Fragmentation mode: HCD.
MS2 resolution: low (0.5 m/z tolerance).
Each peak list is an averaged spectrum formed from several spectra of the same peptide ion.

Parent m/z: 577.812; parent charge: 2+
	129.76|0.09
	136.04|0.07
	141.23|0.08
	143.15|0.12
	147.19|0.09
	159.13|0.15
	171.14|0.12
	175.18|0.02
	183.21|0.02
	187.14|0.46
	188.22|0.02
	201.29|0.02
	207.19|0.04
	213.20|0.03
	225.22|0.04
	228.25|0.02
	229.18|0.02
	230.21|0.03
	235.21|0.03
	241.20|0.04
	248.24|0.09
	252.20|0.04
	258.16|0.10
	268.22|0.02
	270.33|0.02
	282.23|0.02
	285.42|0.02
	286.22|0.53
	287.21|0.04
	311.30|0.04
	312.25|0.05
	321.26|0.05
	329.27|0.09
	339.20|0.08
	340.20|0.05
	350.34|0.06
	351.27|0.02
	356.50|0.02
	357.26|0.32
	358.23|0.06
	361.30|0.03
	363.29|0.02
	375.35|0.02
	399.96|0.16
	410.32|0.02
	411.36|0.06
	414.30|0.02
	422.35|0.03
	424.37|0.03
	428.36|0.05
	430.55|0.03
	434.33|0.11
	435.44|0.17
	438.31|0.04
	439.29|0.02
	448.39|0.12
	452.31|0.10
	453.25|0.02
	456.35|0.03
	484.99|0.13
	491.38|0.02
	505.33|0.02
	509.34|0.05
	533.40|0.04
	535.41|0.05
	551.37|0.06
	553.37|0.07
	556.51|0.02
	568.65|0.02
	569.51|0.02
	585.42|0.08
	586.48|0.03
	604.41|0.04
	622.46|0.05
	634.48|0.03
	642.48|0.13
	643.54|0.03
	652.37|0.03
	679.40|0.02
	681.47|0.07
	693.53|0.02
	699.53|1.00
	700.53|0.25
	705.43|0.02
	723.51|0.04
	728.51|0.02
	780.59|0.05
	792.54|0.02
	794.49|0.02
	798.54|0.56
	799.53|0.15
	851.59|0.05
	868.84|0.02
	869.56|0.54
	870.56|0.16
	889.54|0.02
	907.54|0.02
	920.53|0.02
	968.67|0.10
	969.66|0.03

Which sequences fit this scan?
  GEVAVGGHSITK	very high

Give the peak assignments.
y1 at 147.19, a2 at 159.13, b2 at 187.14, y2-H2O at 230.21, y2 at 248.24, a3 at 258.16, b3-H2O at 268.22, b3 at 286.22, a4 at 329.27, b4-H2O at 339.20, b4 at 357.26, b4 isotope at 358.23, y3 at 361.30, y8++ at 399.96, a5 at 428.36, y9++ at 435.44, b5-H2O at 438.31, y4 at 448.39, b5 at 456.35, y10++ at 484.99, y5 at 585.42, y5 isotope at 586.48, y6 at 642.48, y6 isotope at 643.54, y7-H2O at 681.47, y7 at 699.53, y7 isotope at 700.53, y8-H2O at 780.59, b9 at 794.49, y8 at 798.54, y8 isotope at 799.53, y9-H2O at 851.59, y9 at 869.56, y9 isotope at 870.56, b10-H2O at 889.54, b10 at 907.54, y10 at 968.67, y10 isotope at 969.66

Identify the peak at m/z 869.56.
You are looking at y9 at m/z 869.56, which corresponds to the last 9 residues (AVGGHSITK), charge 1+.

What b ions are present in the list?
b2, b3, b4, b5, b9 and b10.

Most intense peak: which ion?
The ion at m/z 699.53 is y7, corresponding to the last 7 residues (GGHSITK), charge 1+.

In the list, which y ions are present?
y1, y2, y3, y4, y5, y6, y7, y8, y9 and y10.